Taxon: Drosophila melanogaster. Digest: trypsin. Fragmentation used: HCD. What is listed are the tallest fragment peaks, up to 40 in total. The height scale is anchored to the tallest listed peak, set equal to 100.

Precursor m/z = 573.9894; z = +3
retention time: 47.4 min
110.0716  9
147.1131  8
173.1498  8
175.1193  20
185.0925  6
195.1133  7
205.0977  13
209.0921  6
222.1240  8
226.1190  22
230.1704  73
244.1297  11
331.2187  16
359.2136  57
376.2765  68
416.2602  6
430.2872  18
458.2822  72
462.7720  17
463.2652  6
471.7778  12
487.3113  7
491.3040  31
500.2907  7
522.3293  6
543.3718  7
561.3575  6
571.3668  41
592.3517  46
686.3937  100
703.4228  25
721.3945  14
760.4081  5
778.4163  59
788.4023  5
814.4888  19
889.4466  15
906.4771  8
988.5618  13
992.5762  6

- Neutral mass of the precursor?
  Evaluating 3 × (m/z − 1.00728) gives 1718.946 Da.

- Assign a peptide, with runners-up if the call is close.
  EVLDK(+229.16)QGETDK(+229.16), 99%

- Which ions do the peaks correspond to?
  230.17 = whole tag | 376.28 = y1+ | 462.77 = b6-H2O++ | 463.27 = b6-NH3++ | 471.78 = b6++ | 491.30 = y2+ | 500.29 = b7++ | 592.35 = y3+ | 721.39 = y4+ | 760.41 = y5-H2O+ | 778.42 = y5+ | 814.49 = b5+ | 889.45 = y6-NH3+ | 906.48 = y6+

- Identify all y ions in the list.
  y1, y2, y3, y4, y5 and y6.